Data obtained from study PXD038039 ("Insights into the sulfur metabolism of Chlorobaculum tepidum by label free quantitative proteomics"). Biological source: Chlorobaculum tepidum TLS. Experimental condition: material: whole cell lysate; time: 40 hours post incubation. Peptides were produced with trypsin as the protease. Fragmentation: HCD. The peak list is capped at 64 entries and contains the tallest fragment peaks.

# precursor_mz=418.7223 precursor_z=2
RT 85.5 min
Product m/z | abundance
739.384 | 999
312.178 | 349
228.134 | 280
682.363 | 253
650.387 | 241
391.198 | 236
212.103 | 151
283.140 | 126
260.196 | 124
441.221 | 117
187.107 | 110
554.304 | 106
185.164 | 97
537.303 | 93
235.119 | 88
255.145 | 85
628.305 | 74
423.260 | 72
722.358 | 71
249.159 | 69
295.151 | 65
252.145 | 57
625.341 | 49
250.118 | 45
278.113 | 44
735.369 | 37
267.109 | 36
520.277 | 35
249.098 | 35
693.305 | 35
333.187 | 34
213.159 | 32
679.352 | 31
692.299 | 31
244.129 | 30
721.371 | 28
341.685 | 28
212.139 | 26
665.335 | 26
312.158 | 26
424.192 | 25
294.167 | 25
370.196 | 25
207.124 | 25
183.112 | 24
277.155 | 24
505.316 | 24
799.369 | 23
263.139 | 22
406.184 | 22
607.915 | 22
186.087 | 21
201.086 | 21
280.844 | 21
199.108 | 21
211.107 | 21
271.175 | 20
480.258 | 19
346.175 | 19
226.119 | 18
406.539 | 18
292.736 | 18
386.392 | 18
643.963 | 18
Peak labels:
m/z 312.178: y2 +HR
m/z 441.221: y3 +E
m/z 554.304: y4 +I
m/z 625.341: y5 +A
m/z 682.363: y6 +G
m/z 341.685: y6 2+
m/z 739.384: y7 +G
m/z 370.196: y7 2+
m/z 212.103: b3 +PGG
m/z 283.140: b4 +A
m/z 294.167: y2-H2O
m/z 295.151: y2-NH3
m/z 424.192: y3-NH3
m/z 665.335: y6-NH3
m/z 721.371: y7-H2O
m/z 722.358: y7-NH3
m/z 255.145: a4
m/z 186.087: internal-GGA
m/z 249.098: internal-EH-H2O
m/z 267.109: internal-EH
Top candidate: PGGAIEHR
Confidence: confident
Modifications: none; Elemental formula: C35H57N13O11; Theoretical neutral mass: 835.4300 Da; Matched intensity: 53%; Bond coverage: 6 of 7; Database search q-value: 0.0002; Protein's organism: Chlorobaculum tepidum; Order not shown by the fragments: H7-R8